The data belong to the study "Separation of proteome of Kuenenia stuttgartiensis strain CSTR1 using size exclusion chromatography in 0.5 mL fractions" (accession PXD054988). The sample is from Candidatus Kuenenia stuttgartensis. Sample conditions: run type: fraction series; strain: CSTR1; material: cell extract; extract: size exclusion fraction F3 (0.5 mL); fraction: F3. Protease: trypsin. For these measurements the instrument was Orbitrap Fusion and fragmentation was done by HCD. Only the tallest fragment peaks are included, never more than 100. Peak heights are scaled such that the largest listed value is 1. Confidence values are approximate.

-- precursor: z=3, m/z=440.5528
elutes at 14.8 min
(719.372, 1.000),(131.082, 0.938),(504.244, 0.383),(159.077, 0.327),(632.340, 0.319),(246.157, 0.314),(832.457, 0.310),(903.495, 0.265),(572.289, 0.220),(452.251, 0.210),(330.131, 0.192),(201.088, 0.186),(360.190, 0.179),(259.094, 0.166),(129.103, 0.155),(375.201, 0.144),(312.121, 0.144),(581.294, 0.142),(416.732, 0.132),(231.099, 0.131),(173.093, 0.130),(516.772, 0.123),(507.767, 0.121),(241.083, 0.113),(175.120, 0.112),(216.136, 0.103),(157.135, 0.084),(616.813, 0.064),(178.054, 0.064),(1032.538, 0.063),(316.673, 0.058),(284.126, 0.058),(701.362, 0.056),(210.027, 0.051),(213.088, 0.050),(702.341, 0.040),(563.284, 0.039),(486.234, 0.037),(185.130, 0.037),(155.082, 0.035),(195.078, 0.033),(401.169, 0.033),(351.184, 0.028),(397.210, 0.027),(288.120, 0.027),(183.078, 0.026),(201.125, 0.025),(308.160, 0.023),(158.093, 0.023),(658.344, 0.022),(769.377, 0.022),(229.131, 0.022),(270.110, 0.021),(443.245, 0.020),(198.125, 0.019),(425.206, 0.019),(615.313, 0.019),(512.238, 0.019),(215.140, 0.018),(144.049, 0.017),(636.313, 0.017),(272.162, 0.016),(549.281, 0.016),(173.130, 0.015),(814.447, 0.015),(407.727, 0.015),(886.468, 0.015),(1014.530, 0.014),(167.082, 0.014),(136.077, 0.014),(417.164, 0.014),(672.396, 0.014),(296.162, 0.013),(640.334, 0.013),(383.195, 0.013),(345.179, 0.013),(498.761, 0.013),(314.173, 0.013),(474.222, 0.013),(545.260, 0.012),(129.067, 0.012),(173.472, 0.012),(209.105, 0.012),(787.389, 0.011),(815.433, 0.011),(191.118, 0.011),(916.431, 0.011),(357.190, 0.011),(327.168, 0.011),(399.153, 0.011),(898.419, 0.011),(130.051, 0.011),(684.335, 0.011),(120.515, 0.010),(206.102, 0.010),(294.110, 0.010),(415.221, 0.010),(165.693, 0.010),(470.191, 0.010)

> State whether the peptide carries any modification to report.
The answer is no.

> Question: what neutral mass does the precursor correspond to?
1318.637 Da. Working: subtract the proton mass 1.00728 from the m/z, then multiply by 3.

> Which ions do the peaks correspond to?
175.120 (y1) | 246.157 (y2) | 375.201 (y3) | 504.244 (y4) | 632.340 (y5) | 316.673 (y5^2+) | 719.372 (y6) | 360.190 (y6^2+) | 832.457 (y7) | 416.732 (y7^2+) | 903.495 (y8) | 452.251 (y8^2+) | 1032.538 (y9) | 516.772 (y9^2+) | 581.294 (y10^2+) | 616.813 (y11^2+) | 159.077 (b2) | 288.120 (b3) | 417.164 (b4) | 158.093 (y1-NH3) | 229.131 (y2-NH3) | 357.190 (y3-H2O) | 486.234 (y4-H2O) | 615.313 (y5-NH3) | 308.160 (y5-NH3^2+) | 701.362 (y6-H2O) | 702.341 (y6-NH3) | 351.184 (y6-H2O^2+) | 814.447 (y7-H2O) | 815.433 (y7-NH3) | 407.727 (y7-H2O^2+) | 886.468 (y8-NH3) | 443.245 (y8-H2O^2+) | 1014.530 (y9-H2O) | 507.767 (y9-H2O^2+) | 572.289 (y10-H2O^2+) | 270.110 (b3-H2O) | 399.153 (b4-H2O) | 470.191 (b5-H2O) | 131.082 (a2) | 157.135 (internal-AL-CO) | 173.093 (internal-AE-CO) | 173.130 (internal-LS-CO) | 183.078 (internal-AE-H2O) | 185.130 (internal-AL) | 198.125 (internal-SK-H2O) | 201.088 (internal-AE) | 201.125 (internal-LS) | 216.136 (internal-SK) | 231.099 (internal-EE-CO) | 241.083 (internal-EE-H2O) | 259.094 (internal-EE) | 272.162 (internal-ALS) | 296.162 (internal-EAL-H2O) | 312.121 (internal-AEE-H2O) | 314.173 (internal-EAL) | 327.168 (internal-SKE-H2O) | 330.131 (internal-AEE) | 345.179 (internal-SKE) | 401.169 (internal-AEEA) | 474.222 (internal-SKEE)

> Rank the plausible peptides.
1. SAEEALSKEEAR [confident, 99%]

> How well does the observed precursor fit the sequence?
The error is +0.1 ppm, given a calculated m/z of 440.5528.

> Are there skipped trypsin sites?
Missed sites: 1, after K8.

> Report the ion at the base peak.
m/z: 719.372 | Ion: y6 | Description: the last 6 residues (SKEEAR), charge 1+

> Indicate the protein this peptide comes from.
ATP synthase epsilon chain (atpC, Q1Q3G9, Kuenenia stuttgartiensis), residues 101 to 112.